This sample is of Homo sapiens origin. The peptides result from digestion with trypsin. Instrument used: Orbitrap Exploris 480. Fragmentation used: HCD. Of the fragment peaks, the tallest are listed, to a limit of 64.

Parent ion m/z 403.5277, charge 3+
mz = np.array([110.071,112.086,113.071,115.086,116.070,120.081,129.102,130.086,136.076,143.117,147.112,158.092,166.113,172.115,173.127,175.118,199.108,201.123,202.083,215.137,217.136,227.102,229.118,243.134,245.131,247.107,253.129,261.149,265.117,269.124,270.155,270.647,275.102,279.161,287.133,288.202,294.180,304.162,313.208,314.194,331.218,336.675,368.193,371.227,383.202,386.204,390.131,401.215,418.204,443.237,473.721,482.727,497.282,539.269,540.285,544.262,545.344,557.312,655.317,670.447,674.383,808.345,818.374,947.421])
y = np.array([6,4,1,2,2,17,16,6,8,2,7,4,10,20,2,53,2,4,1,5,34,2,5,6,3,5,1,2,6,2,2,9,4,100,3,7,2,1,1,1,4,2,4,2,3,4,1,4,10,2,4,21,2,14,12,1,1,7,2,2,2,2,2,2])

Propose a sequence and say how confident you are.
1. MIEYDPERR: 99%

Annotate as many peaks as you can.
| m/z | ion |
|---|---|
| 279.16 | y4++ |
| 175.12 | y1+ |
| 217.14 | a2+ |
| 482.73 | y7++ |
| 539.27 | y8++ |
| 540.29 | y4-NH3+ |
| 166.11 | y2++ |
| 418.20 | y6++ |
| 270.65 | y4-NH3++ |
| 136.08 | Imm-Y |
| 557.31 | y4+ |
| 243.13 | int. IE |
| 215.14 | int. IE-CO |
| 331.22 | y2+ |
| 473.72 | y7-H2O++ |
| 158.09 | y1-NH3+ |
| 112.09 | Imm-R-NH3 |
| 383.20 | int. PER |
| 245.13 | b2+ |
| 336.68 | y5++ |
| 443.24 | y3-NH3+ |
| 655.32 | y5-NH3+ |
| 227.10 | int. PE |
| 947.42 | y7-NH3+ |
| 818.37 | y6-NH3+ |
| 270.16 | y4-H2O++ |
| 199.11 | int. PE-CO |
| 313.21 | y2-H2O+ |
| 314.19 | y2-NH3+ |

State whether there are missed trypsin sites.
It contains 1, located after R8.

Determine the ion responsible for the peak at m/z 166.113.
The peak at m/z 166.113 comes from y2++, that is, the last 2 residues (RR), charge 2+.

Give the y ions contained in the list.
y1, y2, y4, y5, y6, y7 and y8.

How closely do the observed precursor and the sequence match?
The calculated m/z comes out at 403.5291, for an error of -3.5 ppm.